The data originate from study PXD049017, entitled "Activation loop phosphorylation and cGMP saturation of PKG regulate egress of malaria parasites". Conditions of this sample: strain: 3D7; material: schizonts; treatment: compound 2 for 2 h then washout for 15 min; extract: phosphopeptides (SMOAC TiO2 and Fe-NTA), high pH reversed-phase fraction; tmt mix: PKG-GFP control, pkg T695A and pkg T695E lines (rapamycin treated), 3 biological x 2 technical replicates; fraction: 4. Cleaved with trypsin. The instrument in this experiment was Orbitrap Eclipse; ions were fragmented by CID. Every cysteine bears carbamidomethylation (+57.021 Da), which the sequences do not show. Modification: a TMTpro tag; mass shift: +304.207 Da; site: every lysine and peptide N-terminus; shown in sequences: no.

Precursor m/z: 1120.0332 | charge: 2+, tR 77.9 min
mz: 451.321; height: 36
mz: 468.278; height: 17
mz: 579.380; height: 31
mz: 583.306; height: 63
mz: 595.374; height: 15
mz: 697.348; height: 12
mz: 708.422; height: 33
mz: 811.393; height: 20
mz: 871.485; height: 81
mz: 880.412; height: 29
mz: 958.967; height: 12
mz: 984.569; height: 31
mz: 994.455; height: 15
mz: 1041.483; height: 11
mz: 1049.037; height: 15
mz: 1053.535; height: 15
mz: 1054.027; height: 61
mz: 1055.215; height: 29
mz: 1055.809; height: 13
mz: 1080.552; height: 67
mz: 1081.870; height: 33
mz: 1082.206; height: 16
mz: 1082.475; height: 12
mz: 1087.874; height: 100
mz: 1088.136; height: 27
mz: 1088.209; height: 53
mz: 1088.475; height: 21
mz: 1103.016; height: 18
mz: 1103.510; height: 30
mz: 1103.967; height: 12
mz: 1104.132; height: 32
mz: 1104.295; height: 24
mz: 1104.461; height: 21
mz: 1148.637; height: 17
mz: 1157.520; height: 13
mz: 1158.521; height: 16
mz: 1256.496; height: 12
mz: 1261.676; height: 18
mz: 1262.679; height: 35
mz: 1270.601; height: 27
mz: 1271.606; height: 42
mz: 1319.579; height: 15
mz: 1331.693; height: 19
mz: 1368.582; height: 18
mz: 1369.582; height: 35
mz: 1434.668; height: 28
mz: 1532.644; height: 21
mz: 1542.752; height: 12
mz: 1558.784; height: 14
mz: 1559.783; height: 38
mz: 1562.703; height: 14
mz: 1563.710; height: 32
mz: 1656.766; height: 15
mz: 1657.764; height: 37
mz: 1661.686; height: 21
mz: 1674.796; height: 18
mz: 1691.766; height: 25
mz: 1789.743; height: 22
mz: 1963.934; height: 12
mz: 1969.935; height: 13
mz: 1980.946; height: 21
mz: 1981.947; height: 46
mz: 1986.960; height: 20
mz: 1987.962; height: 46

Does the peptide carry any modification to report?
Yes - phosphorylation on S5.

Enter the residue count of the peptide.
12 residues long.

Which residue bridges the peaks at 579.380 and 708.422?
Spacing 129.042 -> glutamate (E), residue mass 129.043.

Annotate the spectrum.
  871.49 y4
  583.31 b2
  1271.61 b8-H3PO4 13C
  451.32 y1
  708.42 y3
  984.57 y5
  579.38 y2
  880.41 b5-H3PO4
  1270.60 b8-H3PO4
  811.39 b4
  1261.68 y7
  1368.58 b8
  468.28 b1
  1158.52 b7-H3PO4 13C
  1656.77 y10
  994.46 b6-H3PO4
  1558.78 y10-H3PO4
  1562.70 b10-H3PO4
  1157.52 b7-H3PO4
  697.35 b3

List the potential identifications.
YDNNS[Phospho]NYIYEQK
Match confidence: 99%
Competing matches: nothing close

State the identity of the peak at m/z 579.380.
The signal at m/z 579.380 is annotated y2: the last 2 residues (QK), charge 1+.